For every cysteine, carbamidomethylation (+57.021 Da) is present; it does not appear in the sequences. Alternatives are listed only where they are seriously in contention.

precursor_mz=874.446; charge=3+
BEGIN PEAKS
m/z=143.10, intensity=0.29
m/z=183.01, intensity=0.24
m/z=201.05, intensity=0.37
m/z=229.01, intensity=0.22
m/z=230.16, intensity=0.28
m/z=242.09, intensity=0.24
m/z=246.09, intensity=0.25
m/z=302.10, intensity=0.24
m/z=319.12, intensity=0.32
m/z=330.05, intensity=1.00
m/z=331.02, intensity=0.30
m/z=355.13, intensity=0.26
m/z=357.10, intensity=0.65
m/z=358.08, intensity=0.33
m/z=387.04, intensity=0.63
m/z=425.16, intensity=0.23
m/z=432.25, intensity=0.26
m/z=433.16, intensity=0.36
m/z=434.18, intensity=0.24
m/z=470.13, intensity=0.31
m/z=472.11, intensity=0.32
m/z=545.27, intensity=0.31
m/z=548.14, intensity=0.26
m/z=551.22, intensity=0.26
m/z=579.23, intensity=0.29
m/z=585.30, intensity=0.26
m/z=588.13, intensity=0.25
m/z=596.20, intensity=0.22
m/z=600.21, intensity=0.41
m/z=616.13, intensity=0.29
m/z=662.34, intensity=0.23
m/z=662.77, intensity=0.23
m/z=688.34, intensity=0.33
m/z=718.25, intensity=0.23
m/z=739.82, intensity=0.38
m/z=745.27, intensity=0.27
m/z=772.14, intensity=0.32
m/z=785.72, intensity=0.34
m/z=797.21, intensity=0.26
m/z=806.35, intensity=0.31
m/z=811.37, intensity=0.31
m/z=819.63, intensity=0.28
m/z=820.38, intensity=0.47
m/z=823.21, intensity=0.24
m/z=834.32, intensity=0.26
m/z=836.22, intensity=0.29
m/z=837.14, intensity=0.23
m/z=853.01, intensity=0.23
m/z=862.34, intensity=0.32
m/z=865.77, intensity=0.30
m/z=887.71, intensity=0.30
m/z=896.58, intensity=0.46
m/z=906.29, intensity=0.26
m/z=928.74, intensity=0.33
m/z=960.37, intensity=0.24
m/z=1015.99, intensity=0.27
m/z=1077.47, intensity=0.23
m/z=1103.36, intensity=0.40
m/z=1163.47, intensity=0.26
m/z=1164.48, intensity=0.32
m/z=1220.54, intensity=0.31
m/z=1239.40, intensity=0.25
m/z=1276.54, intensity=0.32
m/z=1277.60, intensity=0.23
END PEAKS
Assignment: [-17.0265]-QFAGISDPAIHSQIQDNEAALLATK, probability 90%
Modifications: cyclisation to pyroglutamate on the N-terminus
Molecular formula: C115H181N31O39
Theoretical neutral mass: 2620.3133 Da
Matched intensity: 22%
Bonds covered: 8 of 24
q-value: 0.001
Taxon: Trichodesmium erythraeum
Observed mass: 2620.316 Da
Stretches of unproven order: Q1-A3, I5-D7, P8-I10, H11-A19, A23-K25
Fragment assignments:
BEGIN PEAKS
m/z=143.10, intensity=0.29, ion=none
m/z=183.01, intensity=0.24, ion=none
m/z=201.05, intensity=0.37, ion=none
m/z=229.01, intensity=0.22, ion=none
m/z=230.16, intensity=0.28, ion=y2-H2O
m/z=242.09, intensity=0.24, ion=b2-NH3
m/z=246.09, intensity=0.25, ion=none
m/z=302.10, intensity=0.24, ion=a3 or y3-NH3
m/z=319.12, intensity=0.32, ion=y3
m/z=330.05, intensity=1.00, ion=b3
m/z=331.02, intensity=0.30, ion=none
m/z=355.13, intensity=0.26, ion=none
m/z=357.10, intensity=0.65, ion=none
m/z=358.08, intensity=0.33, ion=none
m/z=387.04, intensity=0.63, ion=b4
m/z=425.16, intensity=0.23, ion=none
m/z=432.25, intensity=0.26, ion=y4
m/z=433.16, intensity=0.36, ion=none
m/z=434.18, intensity=0.24, ion=none
m/z=470.13, intensity=0.31, ion=none
m/z=472.11, intensity=0.32, ion=none
m/z=545.27, intensity=0.31, ion=y5
m/z=548.14, intensity=0.26, ion=none
m/z=551.22, intensity=0.26, ion=none
m/z=579.23, intensity=0.29, ion=none
m/z=585.30, intensity=0.26, ion=none
m/z=588.13, intensity=0.25, ion=none
m/z=596.20, intensity=0.22, ion=none
m/z=600.21, intensity=0.41, ion=none
m/z=616.13, intensity=0.29, ion=y6
m/z=662.34, intensity=0.23, ion=none
m/z=662.77, intensity=0.23, ion=none
m/z=688.34, intensity=0.33, ion=none
m/z=718.25, intensity=0.23, ion=none
m/z=739.82, intensity=0.38, ion=none
m/z=745.27, intensity=0.27, ion=none
m/z=772.14, intensity=0.32, ion=none
m/z=785.72, intensity=0.34, ion=none
m/z=797.21, intensity=0.26, ion=none
m/z=806.35, intensity=0.31, ion=none
m/z=811.37, intensity=0.31, ion=none
m/z=819.63, intensity=0.28, ion=none
m/z=820.38, intensity=0.47, ion=y15++
m/z=823.21, intensity=0.24, ion=none
m/z=834.32, intensity=0.26, ion=none
m/z=836.22, intensity=0.29, ion=none
m/z=837.14, intensity=0.23, ion=none
m/z=853.01, intensity=0.23, ion=none
m/z=862.34, intensity=0.32, ion=none
m/z=865.77, intensity=0.30, ion=none
m/z=887.71, intensity=0.30, ion=none
m/z=896.58, intensity=0.46, ion=none
m/z=906.29, intensity=0.26, ion=none
m/z=928.74, intensity=0.33, ion=none
m/z=960.37, intensity=0.24, ion=y18++
m/z=1015.99, intensity=0.27, ion=none
m/z=1077.47, intensity=0.23, ion=none
m/z=1103.36, intensity=0.40, ion=none
m/z=1163.47, intensity=0.26, ion=none
m/z=1164.48, intensity=0.32, ion=none
m/z=1220.54, intensity=0.31, ion=none
m/z=1239.40, intensity=0.25, ion=none
m/z=1276.54, intensity=0.32, ion=none
m/z=1277.60, intensity=0.23, ion=none
END PEAKS

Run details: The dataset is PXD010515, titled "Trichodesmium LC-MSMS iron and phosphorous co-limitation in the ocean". The biological source of the sample is Trichodesmium erythraeum IMS101. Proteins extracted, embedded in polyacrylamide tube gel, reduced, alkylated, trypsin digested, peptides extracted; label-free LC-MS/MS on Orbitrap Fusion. Recorded for this sample: strain: IMS101. Proteolytic enzyme: trypsin. The spectra were recorded on Orbitrap Fusion. MS2 resolution: low (0.5 m/z tolerance).